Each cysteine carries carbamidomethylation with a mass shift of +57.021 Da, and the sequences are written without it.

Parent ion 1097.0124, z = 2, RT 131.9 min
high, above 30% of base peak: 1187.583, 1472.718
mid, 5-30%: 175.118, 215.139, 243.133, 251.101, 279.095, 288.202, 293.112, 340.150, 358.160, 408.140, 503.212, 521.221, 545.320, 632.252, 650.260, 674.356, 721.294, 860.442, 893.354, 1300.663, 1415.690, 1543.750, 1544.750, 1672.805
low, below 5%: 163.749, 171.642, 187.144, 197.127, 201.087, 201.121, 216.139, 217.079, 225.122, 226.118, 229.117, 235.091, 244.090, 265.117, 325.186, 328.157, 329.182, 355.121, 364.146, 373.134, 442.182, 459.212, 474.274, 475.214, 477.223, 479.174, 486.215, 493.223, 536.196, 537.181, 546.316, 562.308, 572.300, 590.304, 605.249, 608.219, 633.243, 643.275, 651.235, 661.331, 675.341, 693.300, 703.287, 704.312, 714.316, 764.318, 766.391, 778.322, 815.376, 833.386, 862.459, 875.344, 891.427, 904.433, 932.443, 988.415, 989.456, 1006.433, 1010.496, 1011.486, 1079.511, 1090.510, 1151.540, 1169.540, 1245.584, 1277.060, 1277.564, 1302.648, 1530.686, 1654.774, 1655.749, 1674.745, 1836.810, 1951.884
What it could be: {"ELDYEAGDIPTEWEAWIR": 0.99}
Modified residues: none
Formula: C100H141N23O33
Theoretical neutral mass: 2192.0062 Da
Precursor error: +1.8 ppm
From protein: Mimitin, mitochondrial (Ndufaf2, G3GV17)
Position in protein: 59-76
Observed mass: 2192.010 Da
Fragment matches: {"y1": 175.118, "y2": 288.202, "y3": 474.274, "y4": 545.320, "y5": 674.356, "y6": 860.442, "y8": 1090.510, "y9": 1187.583, "y10": 1300.663, "y11": 1415.690, "y12": 1472.718, "y13": 1543.750, "y14": 1672.805, "b2": 243.133, "b3": 358.160, "b4": 521.221, "b5": 650.260, "b6": 721.294, "b7": 778.322, "b8": 893.354, "b9": 1006.433, "y14-H2O": 1654.774, "y14-NH3": 1655.749, "b2-H2O": 225.122, "b3-H2O": 340.150, "b4-H2O": 503.212, "b5-H2O": 632.252, "b6-H2O": 703.287, "b8-H2O": 875.344, "b9-H2O": 988.415, "a2": 215.139, "internal EA": 201.087, "internal LD-CO": 201.121, "internal LD": 229.117, "internal AGD": 244.090, "internal DY-CO": 251.101, "internal YE-CO": 265.117, "internal DY": 279.095, "internal YE": 293.112, "internal EAGD": 373.134, "internal DYE": 408.140, "internal DYEA": 479.174, "y13 isotope": 1544.750}

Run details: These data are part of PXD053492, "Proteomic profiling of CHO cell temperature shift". This one is from Cricetulus griseus. Sample conditions: strain: CHO-K1 (monoclonal antibody producing); material: cells; medium: SFM-II; treatment: temperature shift to 31 °C. Enzyme used for proteolysis: trypsin. The instrument in this experiment was Orbitrap Eclipse; ions were fragmented by HCD.